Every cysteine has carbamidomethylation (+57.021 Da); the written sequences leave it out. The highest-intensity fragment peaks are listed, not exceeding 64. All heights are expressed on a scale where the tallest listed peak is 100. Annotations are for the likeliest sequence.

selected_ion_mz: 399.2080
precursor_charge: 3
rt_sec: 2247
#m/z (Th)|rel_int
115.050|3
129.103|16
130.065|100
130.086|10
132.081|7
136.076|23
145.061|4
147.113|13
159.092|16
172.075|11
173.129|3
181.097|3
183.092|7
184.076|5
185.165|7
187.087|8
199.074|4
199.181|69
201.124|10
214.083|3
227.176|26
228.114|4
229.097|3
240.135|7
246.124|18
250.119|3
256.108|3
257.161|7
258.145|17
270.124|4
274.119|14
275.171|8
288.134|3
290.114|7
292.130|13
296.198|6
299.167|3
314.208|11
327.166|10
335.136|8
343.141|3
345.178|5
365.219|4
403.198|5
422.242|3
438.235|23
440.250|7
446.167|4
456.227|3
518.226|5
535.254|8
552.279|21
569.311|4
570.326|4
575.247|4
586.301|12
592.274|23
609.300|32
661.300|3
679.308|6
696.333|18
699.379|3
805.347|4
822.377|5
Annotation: 129.10 y1-18, 130.09 y1-17, 136.08 immonium Y, 145.06 int SG, 147.11 y1, 159.09 immonium W, 173.13 int IS-28, 199.18 a2, 201.12 int IS, 227.18 b2, 246.12 int SW-28, 256.11 int SW-18, 257.16 y2-18, 258.15 y2-17, 274.12 int SW, 275.17 y2, 292.13 int YQ, 296.20 b3-18, 314.21 b3, 335.14 int GNY, 438.24 y3, 535.25 y4-17, 552.28 y4, 569.31 b5-18, 592.27 y5-17, 609.30 y5, 679.31 y6-17, 696.33 y6
Top candidate: LISWSGNYQK
Reliability: firm, 99%
Other contenders: n/a
Theoretical neutral mass: 1194.6033 Da
Backbone bonds with an ion: 8 of 9
Taxon: Homo sapiens
Observed mass: 1194.602 Da
Residues whose order the peaks leave open: none

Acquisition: Origin (species): Homo sapiens. Protease: trypsin. Fragmentation | HCD.